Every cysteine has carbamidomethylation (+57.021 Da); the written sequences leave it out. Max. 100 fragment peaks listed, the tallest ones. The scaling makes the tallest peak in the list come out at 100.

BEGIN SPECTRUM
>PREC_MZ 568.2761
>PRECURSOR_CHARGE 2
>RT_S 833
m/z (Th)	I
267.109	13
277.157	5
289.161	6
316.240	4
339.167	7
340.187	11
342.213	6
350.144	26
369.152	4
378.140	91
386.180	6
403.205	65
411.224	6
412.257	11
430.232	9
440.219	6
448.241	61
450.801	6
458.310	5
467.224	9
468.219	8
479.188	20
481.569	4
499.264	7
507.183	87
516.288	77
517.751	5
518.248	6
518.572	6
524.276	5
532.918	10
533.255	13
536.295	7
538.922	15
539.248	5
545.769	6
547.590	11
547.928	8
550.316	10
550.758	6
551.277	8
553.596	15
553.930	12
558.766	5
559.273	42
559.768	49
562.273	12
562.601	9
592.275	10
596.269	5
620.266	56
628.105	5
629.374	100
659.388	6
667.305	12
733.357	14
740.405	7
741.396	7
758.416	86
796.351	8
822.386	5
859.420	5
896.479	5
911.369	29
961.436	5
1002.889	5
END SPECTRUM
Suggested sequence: (-17.03)-QEHELINNR, 0.99
Formula: C47H74N16O17; Error: -3.6 ppm; Intensity explained: 70%; Observed mass: 1134.538 Da; Order taken from the database: Q1-E2
Ion assignments:
267.109 → int. EH
289.161 → y2
350.144 → a3
378.140 → b3
386.180 → y3-NH3
403.205 → y3
448.241 → y7^2
479.188 → a4
499.264 → y4-NH3
507.183 → b4
516.288 → y4
559.273 → precursor-H2O^2
559.768 → precursor-NH3^2
592.275 → a5
620.266 → b5
629.374 → y5
733.357 → b6
740.405 → y6-H2O
741.396 → y6-NH3
758.416 → y6
961.436 → b8

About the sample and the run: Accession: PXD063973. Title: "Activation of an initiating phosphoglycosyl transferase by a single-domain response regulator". The sample material stems from Myxococcus xanthus DK 1622. Sample details: strain: DK1622 background; material: cells. The digest was prepared with trypsin. Which instrument and fragmentation? Orbitrap Exploris 480 and HCD.